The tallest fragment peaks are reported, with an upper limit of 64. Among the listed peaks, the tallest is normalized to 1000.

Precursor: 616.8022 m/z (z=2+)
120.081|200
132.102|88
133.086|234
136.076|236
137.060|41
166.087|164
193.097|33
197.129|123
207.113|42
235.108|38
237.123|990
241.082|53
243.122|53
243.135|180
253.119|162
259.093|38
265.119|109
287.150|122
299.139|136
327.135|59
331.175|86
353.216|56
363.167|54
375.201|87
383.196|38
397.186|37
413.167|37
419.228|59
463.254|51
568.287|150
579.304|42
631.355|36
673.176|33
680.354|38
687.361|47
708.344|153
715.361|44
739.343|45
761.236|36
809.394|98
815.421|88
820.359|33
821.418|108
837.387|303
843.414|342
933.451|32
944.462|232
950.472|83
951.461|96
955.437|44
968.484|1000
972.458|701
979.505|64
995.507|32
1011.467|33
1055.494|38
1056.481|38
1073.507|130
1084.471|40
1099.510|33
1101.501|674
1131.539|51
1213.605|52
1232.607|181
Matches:
- TYFRFQEEI, probability 99%
Mods: none
Molecular formula: C58H81N13O17
Precursor error: +2.0 ppm
Explained intensity: 66%
Backbone bonds with an ion: 8 of 8
Protein match: Tumor necrosis factor ligand superfamily member 10 (TNFSF10, P50591)
Residues: 188-196
Protein's organism: Homo sapiens
Observed mass: 1231.590 Da
Residues the ladder does not order: none
Assignments:
120.081|200 [immonium F]
132.102|88 [y1]
133.086|234 [?]
136.076|236 [immonium Y]
137.060|41 [?]
166.087|164 [?]
193.097|33 [?]
197.129|123 [?]
207.113|42 [?]
235.108|38 [?]
237.123|990 [a2]
241.082|53 [internal EE-H2O]
243.122|53 [?]
243.135|180 [y2-H2O]
253.119|162 [?]
259.093|38 [internal EE]
265.119|109 [b2]
287.150|122 [?]
299.139|136 [?]
327.135|59 [?]
331.175|86 [?]
353.216|56 [?]
363.167|54 [?]
375.201|87 [?]
383.196|38 [?]
397.186|37 [?]
413.167|37 [?]
419.228|59 [?]
463.254|51 [?]
568.287|150 [b4]
579.304|42 [internal FRFQ]
631.355|36 [?]
673.176|33 [?]
680.354|38 [?]
687.361|47 [a5]
708.344|153 [?]
715.361|44 [b5]
739.343|45 [?]
761.236|36 [?]
809.394|98 [?]
815.421|88 [a6]
820.359|33 [?]
821.418|108 [y6]
837.387|303 [?]
843.414|342 [b6]
933.451|32 [?]
944.462|232 [a7]
950.472|83 [y7-H2O]
951.461|96 [y7-NH3]
955.437|44 [b7-NH3]
968.484|1000 [y7]
972.458|701 [b7]
979.505|64 [?]
995.507|32 [?]
1011.467|33 [?]
1055.494|38 [?]
1056.481|38 [?]
1073.507|130 [a8]
1084.471|40 [b8-NH3]
1099.510|33 [?]
1101.501|674 [b8]
1131.539|51 [y8]
1213.605|52 [?]
1232.607|181 [?]

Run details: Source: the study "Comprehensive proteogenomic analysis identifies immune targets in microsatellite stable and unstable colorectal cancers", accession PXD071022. Derived from Homo sapiens. Experimental condition: material: primary tumor tissue (sigmoid colon); clinical group: colon adenocarcinoma; extract: HLA class I peptides (W6/32 immunoprecipitation). No protease was used to prepare these peptides. Instrument = Orbitrap Ascend.